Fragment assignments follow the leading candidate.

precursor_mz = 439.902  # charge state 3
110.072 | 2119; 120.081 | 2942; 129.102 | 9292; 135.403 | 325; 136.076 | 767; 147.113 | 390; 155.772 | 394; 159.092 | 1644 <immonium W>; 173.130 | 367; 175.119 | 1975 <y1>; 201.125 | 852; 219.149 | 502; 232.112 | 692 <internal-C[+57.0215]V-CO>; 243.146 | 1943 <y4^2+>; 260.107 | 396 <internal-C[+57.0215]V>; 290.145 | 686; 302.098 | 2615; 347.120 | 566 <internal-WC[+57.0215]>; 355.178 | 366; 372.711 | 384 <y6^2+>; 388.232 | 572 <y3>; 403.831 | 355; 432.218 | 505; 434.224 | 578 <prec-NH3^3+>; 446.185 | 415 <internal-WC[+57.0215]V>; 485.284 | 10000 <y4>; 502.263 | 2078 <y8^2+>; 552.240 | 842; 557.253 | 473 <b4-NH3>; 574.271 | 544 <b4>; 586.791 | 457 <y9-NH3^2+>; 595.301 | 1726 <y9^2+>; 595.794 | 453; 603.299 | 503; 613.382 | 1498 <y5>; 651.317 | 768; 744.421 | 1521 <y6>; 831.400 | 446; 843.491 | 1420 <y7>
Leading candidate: KWC[+57.0215]VMKPNVR
Confidence: confident, 99%
Formula: C58H96N18O13S2
Calculated mass: 1316.6846 Da
Backbone bonds with an ion: 8 of 9
Protein: Glucan endo-1,3-beta-glucosidase 6 (At5g58090, Q93Z08)
Location: 361-370
Organism: Arabidopsis thaliana
Measured neutral mass: 1316.684 Da
Order taken from the database: N8-V9

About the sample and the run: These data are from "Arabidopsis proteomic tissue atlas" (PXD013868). The origin of the sample is Arabidopsis thaliana. Sample conditions: strain: Columbia-0; genotype: wild type. Proteins were digested with trypsin. Which instrument and fragmentation? Q Exactive HF and HCD.